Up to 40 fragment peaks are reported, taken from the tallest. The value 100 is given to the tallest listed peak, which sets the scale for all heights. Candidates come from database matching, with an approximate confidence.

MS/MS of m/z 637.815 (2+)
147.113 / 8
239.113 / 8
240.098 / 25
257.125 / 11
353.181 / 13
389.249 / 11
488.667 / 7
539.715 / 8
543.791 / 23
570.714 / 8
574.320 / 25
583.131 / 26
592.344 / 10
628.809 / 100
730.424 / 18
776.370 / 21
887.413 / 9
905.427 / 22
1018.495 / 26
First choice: QQLEEEEK(+114.04)K
Estimated probability: 0.98
Other candidates: none found
Theoretical neutral mass: 1273.6150 Da
Explained intensity: 67%
Bond coverage: 5 of 8
Protein: Ceramide kinase (Cerk, Q8K4Q7)
Stretches of unproven order: none
Peak assignments: y1 (147.113) | b2-H2O (239.113) | b2-NH3 (240.098) | b2 (257.125) | b3-NH3 (353.181) | y2 (389.249) | precursor-H2O²⁺ (628.809) | y5 (776.370) | y6-H2O (887.413) | y6 (905.427) | y7 (1018.495)

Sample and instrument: The sample was sourced from Mus musculus. Sample conditions: material: macrophages; treatment: interleukin-4; extract: K-ε-GG ubiquitin remnant peptide enrichment. The proteins had been digested by trypsin. The peptide ions were fragmented by HCD; the mass spectrometer was Q Exactive.